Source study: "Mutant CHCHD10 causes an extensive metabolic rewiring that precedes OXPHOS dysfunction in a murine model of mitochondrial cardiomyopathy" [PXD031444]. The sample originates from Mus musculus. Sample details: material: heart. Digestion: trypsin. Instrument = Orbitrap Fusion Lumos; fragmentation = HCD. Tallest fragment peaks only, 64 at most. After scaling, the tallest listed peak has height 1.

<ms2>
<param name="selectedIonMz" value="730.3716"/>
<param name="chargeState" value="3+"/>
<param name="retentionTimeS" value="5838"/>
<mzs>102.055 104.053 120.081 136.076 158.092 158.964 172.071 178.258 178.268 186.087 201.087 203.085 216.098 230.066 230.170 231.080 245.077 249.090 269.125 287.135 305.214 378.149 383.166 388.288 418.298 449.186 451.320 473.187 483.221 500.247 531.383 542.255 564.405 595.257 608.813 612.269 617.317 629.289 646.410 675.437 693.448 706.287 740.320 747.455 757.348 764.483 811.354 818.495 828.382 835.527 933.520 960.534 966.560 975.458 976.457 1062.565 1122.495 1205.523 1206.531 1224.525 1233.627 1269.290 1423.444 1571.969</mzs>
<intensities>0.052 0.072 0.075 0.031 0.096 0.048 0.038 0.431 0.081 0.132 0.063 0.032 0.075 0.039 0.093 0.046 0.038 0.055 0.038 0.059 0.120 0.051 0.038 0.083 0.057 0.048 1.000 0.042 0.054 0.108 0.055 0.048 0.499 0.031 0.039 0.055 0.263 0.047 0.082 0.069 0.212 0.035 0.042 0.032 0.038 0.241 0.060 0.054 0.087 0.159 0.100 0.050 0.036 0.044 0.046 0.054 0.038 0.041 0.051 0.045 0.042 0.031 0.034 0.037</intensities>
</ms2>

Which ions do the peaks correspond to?
| m/z | ion |
|---|---|
| 102.055 | imm. E |
| 104.053 | imm. M |
| 120.081 | imm. F |
| 158.092 | a2 |
| 186.087 | b2 |
| 201.087 | int. AE |
| 203.085 | int. MA |
| 216.098 | int. TN |
| 231.080 | int. M[Oxidation]T-H2O |
| 249.090 | int. M[Oxidation]T |
| 269.125 | b3-H2O |
| 287.135 | b3 |
| 305.214 | cleaved tag |
| 383.166 | b4-H2O |
| 451.320 | y1 |
| 483.221 | b5-NH3 |
| 500.247 | b5 |
| 564.405 | y2 |
| 629.289 | b6 |
| 675.437 | y3-H2O |
| 693.448 | y3 |
| 740.320 | b7-NH3 |
| 747.455 | y4-NH3 |
| 757.348 | b7 |
| 764.483 | y4 |
| 811.354 | b8-NH3 |
| 818.495 | y5-NH3 |
| 828.382 | b8 |
| 835.527 | y5 |
| 966.560 | y6 |
| 975.458 | b9 |
| 976.457 | b9 iso1 |
| 1122.495 | b10 |
| 1205.523 | b11-H2O |
| 1206.531 | b11-H2O iso1 |

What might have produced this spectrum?
NATNVEQAFM[Oxidation]TMAAEIK[TMTpro]
Match confidence: very high

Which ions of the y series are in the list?
y1, y2, y3, y4, y5 and y6.

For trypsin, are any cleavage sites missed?
It has none.

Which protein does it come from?
Ras-related protein Rab-1B (Rab1b, Q9D1G1), residues 154 to 170.